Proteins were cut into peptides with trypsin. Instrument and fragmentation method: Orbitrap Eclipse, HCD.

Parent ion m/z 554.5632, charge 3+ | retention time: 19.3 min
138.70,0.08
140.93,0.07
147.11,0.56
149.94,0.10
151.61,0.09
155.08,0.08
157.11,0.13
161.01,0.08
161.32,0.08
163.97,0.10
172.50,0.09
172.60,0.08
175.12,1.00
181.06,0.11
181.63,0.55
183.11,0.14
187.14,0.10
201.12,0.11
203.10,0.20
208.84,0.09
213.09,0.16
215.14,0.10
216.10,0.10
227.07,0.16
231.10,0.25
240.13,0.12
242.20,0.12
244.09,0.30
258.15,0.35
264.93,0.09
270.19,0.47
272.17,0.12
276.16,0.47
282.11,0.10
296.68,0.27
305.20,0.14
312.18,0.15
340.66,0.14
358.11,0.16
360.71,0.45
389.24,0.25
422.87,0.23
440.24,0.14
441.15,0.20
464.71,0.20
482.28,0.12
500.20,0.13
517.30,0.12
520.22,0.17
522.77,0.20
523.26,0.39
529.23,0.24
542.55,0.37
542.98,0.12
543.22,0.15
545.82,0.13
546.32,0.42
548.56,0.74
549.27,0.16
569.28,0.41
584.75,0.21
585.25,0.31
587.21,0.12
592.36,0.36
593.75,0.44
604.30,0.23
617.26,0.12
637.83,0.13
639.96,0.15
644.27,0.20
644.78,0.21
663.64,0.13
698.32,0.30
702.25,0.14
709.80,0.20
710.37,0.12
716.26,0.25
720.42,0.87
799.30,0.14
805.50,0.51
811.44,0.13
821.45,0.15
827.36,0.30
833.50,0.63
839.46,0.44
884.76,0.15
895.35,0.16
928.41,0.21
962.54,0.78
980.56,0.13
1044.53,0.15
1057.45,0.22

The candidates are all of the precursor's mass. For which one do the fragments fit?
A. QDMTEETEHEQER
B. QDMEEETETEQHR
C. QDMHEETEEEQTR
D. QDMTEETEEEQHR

D = QDMTEETEEEQHR.

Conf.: 0.99
Fragment matches:
175.12	y1
312.18	y2
440.24	y3
569.28	y4
698.32	y5
827.36	y6
928.41	y7
464.71	y7²⁺
1057.45	y8
529.23	y8²⁺
593.75	y9²⁺
644.27	y10²⁺
709.80	y11²⁺
244.09	b2
157.11	y1-H2O
340.66	y5-H2O²⁺
520.22	y8-H2O²⁺
584.75	y9-H2O²⁺
227.07	b2-NH3
358.11	b3-NH3
587.21	b5-H2O
716.26	b6-H2O
216.10	a2
548.56	p-H2O³⁺
644.78	y10²⁺ iso1
Probable second peptide in the scan: RLPPQQIEK/2 at m/z 554.83, with y1 147.11, b2 270.19, y2 276.16, y3 389.24, y4 517.30, b5 592.36, b6 720.42, b7 833.50, y7 839.46, b8 962.54